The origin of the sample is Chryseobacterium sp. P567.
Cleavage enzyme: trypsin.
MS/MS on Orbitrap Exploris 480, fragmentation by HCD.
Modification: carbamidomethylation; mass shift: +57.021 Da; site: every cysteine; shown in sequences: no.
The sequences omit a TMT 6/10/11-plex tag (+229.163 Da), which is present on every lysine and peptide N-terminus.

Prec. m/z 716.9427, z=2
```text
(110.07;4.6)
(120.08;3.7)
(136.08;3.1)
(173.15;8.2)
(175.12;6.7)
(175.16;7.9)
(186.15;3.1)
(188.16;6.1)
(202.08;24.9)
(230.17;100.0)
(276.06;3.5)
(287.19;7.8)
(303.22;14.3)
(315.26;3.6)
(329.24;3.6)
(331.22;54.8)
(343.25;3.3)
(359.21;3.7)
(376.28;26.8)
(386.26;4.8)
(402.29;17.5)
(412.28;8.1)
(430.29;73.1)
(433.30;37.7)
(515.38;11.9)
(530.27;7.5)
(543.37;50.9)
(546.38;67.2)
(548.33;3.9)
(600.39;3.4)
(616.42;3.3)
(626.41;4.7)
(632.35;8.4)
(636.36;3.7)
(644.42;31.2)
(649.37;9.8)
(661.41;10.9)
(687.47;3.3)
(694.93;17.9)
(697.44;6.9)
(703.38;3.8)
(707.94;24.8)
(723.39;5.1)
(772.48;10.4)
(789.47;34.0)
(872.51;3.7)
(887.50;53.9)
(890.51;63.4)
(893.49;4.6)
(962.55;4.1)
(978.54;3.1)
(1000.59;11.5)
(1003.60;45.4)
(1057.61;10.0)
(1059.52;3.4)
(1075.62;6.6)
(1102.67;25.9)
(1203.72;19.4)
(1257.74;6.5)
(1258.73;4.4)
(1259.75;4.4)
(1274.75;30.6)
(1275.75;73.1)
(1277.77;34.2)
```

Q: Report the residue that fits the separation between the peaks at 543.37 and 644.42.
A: Observed 101.05, residue mass 101.05, matched to threonine (T).

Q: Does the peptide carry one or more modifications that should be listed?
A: Modifications to report: none.

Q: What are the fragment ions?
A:
230.17  cleaved tag
430.29  b2
546.38  y3
890.51  y7
331.22  b1
887.50  b7
543.37  b3
1003.60  y8
433.30  y2
789.47  y6
644.42  b4
376.28  y1
1102.67  y9
707.94  precursor-H2O^2
402.29  a2
303.22  a1
515.38  a3
1000.59  b8
661.41  y4
772.48  b6
1057.61  b9
412.28  b2-H2O
697.44  b5-H2O
626.41  b4-H2O
872.51  y7-H2O
616.42  a4

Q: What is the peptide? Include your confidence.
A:
- TVITAGDLGK [very high]

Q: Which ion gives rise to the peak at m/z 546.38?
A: Ion: y3. m/z: 546.38. Corresponds to the last 3 residues (LGK), charge 1+.